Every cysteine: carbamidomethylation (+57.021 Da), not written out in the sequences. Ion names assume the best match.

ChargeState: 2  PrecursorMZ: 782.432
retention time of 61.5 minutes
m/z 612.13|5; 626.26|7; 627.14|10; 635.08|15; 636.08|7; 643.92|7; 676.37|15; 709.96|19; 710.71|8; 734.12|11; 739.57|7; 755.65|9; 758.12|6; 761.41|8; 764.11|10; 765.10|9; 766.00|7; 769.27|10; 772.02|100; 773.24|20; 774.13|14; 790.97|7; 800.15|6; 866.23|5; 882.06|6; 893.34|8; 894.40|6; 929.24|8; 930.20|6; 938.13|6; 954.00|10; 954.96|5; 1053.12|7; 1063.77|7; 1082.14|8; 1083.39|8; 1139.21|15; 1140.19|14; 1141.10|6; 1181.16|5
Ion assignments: y6 (635.08); y7 (734.12); y9 (938.13); y11 (1082.14); y12 (1139.21); y14(2+) (676.37); b7 (626.26); b10 (929.24); y6+i (636.08)
Ranked matches:
1. IVVIGGSGFVGSAICK (0.85)
Explained intensity: 20%; Bond coverage: 6 of 15; Observed mass: 1562.849 Da; Order taken from the database: I1-V2, V3-I4, G6-S7, G8-F9, G11-K16

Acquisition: The peptides result from digestion with trypsin. The fragments were produced by CID. Fragments were measured at unit resolution, so match them within 0.5 m/z.